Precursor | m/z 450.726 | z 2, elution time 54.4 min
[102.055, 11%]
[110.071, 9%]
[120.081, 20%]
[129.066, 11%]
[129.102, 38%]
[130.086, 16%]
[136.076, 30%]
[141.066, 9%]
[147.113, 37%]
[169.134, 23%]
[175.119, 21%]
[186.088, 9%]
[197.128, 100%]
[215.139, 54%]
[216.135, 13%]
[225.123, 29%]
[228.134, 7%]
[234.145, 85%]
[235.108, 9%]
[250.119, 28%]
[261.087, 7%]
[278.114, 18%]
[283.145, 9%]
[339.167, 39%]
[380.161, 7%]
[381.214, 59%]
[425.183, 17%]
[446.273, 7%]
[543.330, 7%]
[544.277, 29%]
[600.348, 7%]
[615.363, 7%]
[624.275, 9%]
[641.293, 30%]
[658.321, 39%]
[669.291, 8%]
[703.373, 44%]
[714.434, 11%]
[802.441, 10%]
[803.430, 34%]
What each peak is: 102.06 a1 | 120.08 imm(F) | 129.10 y1-H2O | 130.09 y1-NH3 | 136.08 imm(Y) | 147.11 y1 | 215.14 a2 | 216.14 y2-H2O | 225.12 b2-H2O | 228.13 LN internal | 234.15 y2 | 235.11 FS internal | 250.12 NY-CO internal | 278.11 NY internal | 339.17 b3-H2O | 381.21 y3 | 425.18 NYF internal | 544.28 y4 | 641.29 y5-NH3 | 658.32 y5
ID: ELNYFSK 0.99
Monoisotopic mass: 899.4389 Da
Share of listed intensity explained: 63%

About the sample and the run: Recorded for this sample: organism: Cuerna striata; material: spermatostyles (pooled from several males); extract: SDS-PAGE gel slice, in-gel tryptic digest; fraction: gel slice 2. Enzyme: trypsin. The peptides were measured on Orbitrap Fusion Lumos.